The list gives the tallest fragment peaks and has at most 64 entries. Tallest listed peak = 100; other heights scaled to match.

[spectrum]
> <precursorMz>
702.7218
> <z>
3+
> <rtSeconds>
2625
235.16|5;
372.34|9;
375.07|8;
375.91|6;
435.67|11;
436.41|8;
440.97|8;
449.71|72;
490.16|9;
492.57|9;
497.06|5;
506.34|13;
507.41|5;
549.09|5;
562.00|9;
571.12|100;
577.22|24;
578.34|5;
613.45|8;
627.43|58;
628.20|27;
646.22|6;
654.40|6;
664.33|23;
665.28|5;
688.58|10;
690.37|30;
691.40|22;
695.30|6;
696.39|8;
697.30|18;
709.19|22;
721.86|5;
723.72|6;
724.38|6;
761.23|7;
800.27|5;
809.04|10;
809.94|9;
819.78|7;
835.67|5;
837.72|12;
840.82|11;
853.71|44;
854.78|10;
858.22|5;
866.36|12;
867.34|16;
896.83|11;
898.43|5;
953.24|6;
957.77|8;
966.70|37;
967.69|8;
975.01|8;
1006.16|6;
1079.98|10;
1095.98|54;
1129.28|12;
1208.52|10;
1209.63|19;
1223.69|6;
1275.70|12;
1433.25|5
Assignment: (tmt)-YLGTPHLELYLSDSLR, probability 99%
Modified residues: a TMT 6/10/11-plex tag on the N-terminus; Chemical formula: C94[13C]4H153N22[15N]O28; Explained intensity: 56%; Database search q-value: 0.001; Source protein: Protein FAM83D (FAM83D, Q9H4H8); Protein positions: 510-525; Species: Homo sapiens; Observed mass: 2105.144 Da; Residues whose order the peaks leave open: Y1-L2, G3-T4, P5-H6, L7-E8, S14-R16
Assignments: {"b8^2": 571.12, "b6^2 or y11^3": 449.71, "b9^2": 627.43, "y7": 853.71, "b15^2 or y8": 966.70, "y6": 690.37, "y5": 577.22, "b4": 664.33, "b10^2": 709.19, "b2": 506.34, "b13^2": 866.36, "y7 M+1": 854.78, "b12^2": 809.04, "y10": 1208.52, "y4": 490.16, "b8-18^2": 562.00, "y3": 375.07, "b15-18^2": 957.77, "y5 M+1": 578.34, "b4 M+1": 665.28, "b6": 898.43, "b2 M+1": 507.41, "y12^2": 721.86}

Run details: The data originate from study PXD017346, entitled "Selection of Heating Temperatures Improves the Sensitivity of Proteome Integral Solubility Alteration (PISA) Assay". Organism: Homo sapiens. Peptides were produced with trypsin as the protease. Instrument: Orbitrap Fusion, CID. The fragment scans are low resolution (about ±0.5 m/z).